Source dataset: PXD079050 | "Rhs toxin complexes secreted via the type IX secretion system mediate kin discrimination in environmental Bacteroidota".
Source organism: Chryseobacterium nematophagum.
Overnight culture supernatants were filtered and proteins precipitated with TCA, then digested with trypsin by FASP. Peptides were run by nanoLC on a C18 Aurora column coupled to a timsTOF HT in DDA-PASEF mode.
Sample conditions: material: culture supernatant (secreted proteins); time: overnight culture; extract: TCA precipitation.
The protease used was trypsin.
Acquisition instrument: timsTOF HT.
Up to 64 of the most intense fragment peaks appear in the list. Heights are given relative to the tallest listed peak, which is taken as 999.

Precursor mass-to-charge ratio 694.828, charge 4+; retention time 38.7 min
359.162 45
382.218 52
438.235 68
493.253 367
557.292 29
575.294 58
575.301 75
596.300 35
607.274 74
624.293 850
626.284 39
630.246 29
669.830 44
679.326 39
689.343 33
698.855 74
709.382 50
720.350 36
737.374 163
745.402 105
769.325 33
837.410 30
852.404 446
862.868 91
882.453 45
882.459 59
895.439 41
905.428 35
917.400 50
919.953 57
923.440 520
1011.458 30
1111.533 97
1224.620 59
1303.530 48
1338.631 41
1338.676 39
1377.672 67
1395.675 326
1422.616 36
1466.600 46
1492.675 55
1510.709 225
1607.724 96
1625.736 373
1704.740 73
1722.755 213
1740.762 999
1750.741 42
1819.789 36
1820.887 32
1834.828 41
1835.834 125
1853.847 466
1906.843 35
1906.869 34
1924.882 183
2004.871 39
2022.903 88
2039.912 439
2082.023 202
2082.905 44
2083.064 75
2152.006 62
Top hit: HNLQMIDALDDDGNLNDHGLHYAGK
Probability correct: 99%
Also possible: n/a
Calculated monoisotopic mass: 2775.2671 Da | Protein match: Valine--tRNA ligase (valS, A0A3M7L923) | Protein positions: 287-311 | Species: Chryseobacterium nematophagum | Neutral mass: 2775.283 Da
Ions assigned:
- 438.24: y4
- 493.25: b4
- 575.29: y5
- 596.30: a5
- 607.27: b5-NH3
- 624.29: b5
- 669.83: y12++
- 689.34: y13-H2O++
- 709.38: a6
- 720.35: b6-NH3
- 737.37: b6
- 745.40: y7
- 852.40: b7
- 882.46: y8
- 905.43: b8-H2O
- 923.44: b8
- 1011.46: y19-H2O++
- 1111.53: y10
- 1224.62: y11
- 1377.67: y13-H2O
- 1395.68: y13
- 1510.71: y14
- 1607.72: y15-H2O
- 1625.74: y15
- 1722.76: y16-H2O
- 1740.76: y16
- 1835.83: y17-H2O
- 1853.85: y17
- 1906.87: y18-H2O
- 1924.88: y18
- 2022.90: y19-NH3
- 2039.91: y19